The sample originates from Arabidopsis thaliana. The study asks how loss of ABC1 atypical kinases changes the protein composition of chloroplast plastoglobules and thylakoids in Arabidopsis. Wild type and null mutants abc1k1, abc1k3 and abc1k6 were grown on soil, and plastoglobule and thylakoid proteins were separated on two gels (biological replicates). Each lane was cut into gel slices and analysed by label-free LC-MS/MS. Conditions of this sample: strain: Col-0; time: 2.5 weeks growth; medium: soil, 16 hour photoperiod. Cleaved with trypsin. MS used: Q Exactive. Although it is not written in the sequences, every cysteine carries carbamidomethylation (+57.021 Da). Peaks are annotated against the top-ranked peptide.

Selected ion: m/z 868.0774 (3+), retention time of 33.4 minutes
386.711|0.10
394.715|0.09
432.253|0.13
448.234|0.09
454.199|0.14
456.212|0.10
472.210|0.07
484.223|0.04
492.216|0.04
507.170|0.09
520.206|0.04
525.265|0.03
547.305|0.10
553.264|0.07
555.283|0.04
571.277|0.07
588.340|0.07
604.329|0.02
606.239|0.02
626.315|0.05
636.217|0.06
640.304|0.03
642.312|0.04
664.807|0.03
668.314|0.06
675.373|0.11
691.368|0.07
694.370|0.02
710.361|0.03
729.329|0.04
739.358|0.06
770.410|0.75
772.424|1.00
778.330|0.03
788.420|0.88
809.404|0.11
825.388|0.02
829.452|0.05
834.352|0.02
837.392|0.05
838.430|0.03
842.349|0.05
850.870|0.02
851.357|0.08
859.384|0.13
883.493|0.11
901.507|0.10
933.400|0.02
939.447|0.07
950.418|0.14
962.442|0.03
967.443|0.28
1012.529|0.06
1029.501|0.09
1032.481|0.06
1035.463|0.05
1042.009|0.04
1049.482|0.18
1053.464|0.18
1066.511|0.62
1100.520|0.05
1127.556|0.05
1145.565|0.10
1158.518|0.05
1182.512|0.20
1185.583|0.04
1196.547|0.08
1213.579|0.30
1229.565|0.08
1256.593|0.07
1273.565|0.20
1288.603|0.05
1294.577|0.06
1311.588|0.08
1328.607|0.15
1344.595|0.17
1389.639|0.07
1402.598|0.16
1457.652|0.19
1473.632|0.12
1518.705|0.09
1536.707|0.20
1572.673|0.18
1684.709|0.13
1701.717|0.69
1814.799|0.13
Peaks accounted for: 432.253 y4 | 588.340 y6 +GV | 675.373 y7 +S | 788.420 y8 +P[Oxidation] | 394.715 y8++ | 901.507 y9 +I | 1145.565 y11 +DE | 1389.639 y13 +DE | 1536.707 y14 +F | 1042.009 y19++ | 967.443 b9 | 484.223 b9++ | 1066.511 b10 +V | 1213.579 b11 +F | 1328.607 b12 +D | 664.807 b12++ | 1457.652 b13 +E | 729.329 b13++ | 1572.673 b14 +D | 1701.717 b15 +E | 851.357 b15++ | 1814.799 b16 +I | 770.410 y8-H2O | 883.493 y9-H2O | 1012.529 y10-H2O | 1127.556 y11-H2O | 1256.593 y12-H2O | 1518.705 y14-H2O | 950.418 b9-NH3 | 1049.482 b10-NH3 | 1196.547 b11-NH3 | 1311.588 b12-NH3 | 778.330 b14-NH3++ | 1684.709 b15-NH3 | 842.349 b15-H2O++ | 939.447 a9 | 1185.583 a11 | 448.234 int PHNV | 472.210 int P[Oxidation]SGVD | 547.305 int PHNVV | 571.277 int P[Oxidation]SGVDV | 694.370 int PHNVVF
Interpretation: NNAGYPHNVVFDEDEIP[Oxidation]SGVDVAK, 65% / another sequence or form, 35%